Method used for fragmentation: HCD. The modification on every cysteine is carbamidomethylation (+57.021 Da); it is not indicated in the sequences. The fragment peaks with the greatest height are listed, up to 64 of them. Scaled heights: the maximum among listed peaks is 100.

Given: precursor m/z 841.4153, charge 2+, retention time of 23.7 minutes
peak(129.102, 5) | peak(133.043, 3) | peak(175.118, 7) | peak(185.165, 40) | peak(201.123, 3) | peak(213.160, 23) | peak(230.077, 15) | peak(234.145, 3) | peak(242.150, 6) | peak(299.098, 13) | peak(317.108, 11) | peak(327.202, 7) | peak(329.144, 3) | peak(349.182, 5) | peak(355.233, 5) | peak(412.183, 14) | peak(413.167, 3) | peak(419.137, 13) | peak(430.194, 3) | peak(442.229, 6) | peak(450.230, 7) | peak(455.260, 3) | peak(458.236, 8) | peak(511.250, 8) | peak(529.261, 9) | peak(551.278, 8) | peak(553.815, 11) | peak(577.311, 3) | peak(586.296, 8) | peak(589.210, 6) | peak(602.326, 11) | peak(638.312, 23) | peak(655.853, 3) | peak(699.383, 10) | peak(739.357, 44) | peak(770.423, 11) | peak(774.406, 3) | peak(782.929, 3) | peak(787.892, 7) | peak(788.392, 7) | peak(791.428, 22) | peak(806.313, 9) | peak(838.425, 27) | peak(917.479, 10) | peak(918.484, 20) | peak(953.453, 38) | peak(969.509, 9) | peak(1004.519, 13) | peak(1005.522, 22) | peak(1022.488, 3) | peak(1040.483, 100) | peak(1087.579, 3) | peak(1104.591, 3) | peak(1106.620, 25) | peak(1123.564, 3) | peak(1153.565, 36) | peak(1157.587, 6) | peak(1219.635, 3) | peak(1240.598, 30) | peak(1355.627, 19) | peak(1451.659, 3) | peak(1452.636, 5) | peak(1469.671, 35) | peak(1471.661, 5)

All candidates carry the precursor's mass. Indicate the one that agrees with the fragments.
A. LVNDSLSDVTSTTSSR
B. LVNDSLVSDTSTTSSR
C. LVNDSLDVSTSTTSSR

A - LVNDSLSDVTSTTSSR. Number of matched b and y ions: 17 for A, 15 for B and 15 for C.

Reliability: confident
Identified fragments:
y1 +R: 175.118
y3 +SS: 349.182
y4 +T: 450.230
y5 +T: 551.278
y6 +S: 638.312
y7 +T: 739.357
y8 +V: 838.425
y9 +D: 953.453
y10 +S: 1040.483
y11 +L: 1153.565
y12 +S: 1240.598
y13 +D: 1355.627
y14 +N: 1469.671
b2 +LV: 213.160
b3 +N: 327.202
b4 +D: 442.229
b5 +S: 529.261
y14-H2O: 1451.659
y14-NH3: 1452.636
b5-H2O: 511.250
a2: 185.165
int. SL: 201.123
int. ND: 230.077
int. NDS-H2O: 299.098
int. NDS: 317.108
int. VND: 329.144
int. NDSL: 430.194